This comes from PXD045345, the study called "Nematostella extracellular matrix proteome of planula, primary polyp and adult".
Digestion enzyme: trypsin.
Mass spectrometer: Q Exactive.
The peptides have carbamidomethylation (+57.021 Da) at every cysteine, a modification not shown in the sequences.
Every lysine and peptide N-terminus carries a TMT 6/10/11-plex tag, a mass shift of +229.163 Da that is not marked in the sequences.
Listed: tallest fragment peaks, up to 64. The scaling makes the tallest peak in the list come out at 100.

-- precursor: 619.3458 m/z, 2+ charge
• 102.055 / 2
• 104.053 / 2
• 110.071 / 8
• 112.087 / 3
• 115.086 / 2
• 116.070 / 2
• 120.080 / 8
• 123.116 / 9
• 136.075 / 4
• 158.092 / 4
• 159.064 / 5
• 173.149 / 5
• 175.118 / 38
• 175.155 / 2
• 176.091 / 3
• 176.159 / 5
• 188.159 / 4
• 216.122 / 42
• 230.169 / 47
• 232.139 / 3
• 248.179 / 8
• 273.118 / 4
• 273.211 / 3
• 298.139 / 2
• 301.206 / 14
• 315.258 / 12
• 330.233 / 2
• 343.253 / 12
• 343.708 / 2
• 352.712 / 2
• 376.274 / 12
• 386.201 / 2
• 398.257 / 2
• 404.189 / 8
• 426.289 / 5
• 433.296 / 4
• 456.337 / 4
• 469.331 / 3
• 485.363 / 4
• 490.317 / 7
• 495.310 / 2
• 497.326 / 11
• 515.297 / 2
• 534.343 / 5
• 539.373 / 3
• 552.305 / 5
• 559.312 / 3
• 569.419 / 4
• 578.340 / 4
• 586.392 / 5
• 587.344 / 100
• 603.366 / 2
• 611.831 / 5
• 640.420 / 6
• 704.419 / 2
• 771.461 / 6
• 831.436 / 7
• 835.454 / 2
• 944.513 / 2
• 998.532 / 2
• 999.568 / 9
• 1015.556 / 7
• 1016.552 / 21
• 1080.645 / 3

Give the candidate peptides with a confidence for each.
LM[+15.9949]ITMLDR
Probability: 98%

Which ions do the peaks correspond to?
precursor-CH4SO(2+) 587.344, whole tag 230.169, y1 175.118, b1 343.253, a1 315.258, b7-CH4SO 999.568, y7-CH4SO 831.436, b5-CH4SO 771.461, b4-CH4SO 640.420, b2-CH4SO 426.289, y2-NH3 273.118, y1-NH3 158.092, b3-CH4SO 539.373, immonium R-NH3 112.087, b4 704.419, immonium M 104.053, b5 835.454, b3 603.366, y3-NH3 386.201

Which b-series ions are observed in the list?
b1, b3, b4 and b5.